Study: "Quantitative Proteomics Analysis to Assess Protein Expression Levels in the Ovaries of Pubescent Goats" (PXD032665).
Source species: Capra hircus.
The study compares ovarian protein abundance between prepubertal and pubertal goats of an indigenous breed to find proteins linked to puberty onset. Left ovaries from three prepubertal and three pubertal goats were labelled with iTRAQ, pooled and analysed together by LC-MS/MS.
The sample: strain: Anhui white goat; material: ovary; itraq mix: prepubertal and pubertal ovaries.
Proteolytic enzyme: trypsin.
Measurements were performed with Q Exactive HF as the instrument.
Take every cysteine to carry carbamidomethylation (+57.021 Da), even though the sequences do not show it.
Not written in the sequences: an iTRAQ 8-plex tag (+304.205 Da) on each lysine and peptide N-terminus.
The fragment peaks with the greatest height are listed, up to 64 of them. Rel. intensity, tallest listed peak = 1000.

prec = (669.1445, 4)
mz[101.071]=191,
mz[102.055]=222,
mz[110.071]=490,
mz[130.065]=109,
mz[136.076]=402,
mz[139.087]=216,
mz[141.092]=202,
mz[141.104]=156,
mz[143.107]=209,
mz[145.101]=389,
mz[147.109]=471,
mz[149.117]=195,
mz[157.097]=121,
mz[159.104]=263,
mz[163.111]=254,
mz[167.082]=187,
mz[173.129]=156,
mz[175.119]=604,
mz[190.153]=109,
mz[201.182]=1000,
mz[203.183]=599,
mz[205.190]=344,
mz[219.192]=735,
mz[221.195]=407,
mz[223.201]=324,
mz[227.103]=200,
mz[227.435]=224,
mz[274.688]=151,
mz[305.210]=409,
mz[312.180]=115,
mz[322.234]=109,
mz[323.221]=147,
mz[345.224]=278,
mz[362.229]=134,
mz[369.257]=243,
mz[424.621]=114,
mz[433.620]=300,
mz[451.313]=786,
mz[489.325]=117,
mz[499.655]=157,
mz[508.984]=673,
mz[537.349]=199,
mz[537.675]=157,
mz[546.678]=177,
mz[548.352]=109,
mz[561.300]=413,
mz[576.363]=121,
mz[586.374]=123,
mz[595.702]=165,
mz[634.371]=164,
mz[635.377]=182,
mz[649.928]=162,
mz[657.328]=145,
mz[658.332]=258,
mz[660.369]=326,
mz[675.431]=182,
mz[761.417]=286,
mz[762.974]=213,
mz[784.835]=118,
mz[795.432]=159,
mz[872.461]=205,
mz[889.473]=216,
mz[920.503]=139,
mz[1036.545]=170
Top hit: KKEPELFQTVSEGLR - very strong
Calculated monoisotopic mass: 2672.5629 Da | Intensity explained: 31% | Backbone bonds with an ion: 10 of 14 | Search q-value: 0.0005 | Order not shown by the fragments: K2-E3, P4-E5, S11-E12, G13-L14
Peak annotations: 101.071 (immonium Q), 102.055 (immonium E), 175.119 (y1+), 305.210 (tag ion), 345.224 (y3+), 369.257 (b1++), 433.620 (b3+++), 508.984 (b5+++), 546.678 (b6+++), 561.300 (y5+), 595.702 (b7+++), 649.928 (b3++), 660.369 (y6+), 761.417 (y7+), 762.974 (b5++), 872.461 (y8-NH3+), 889.473 (y8+), 1036.545 (y9+)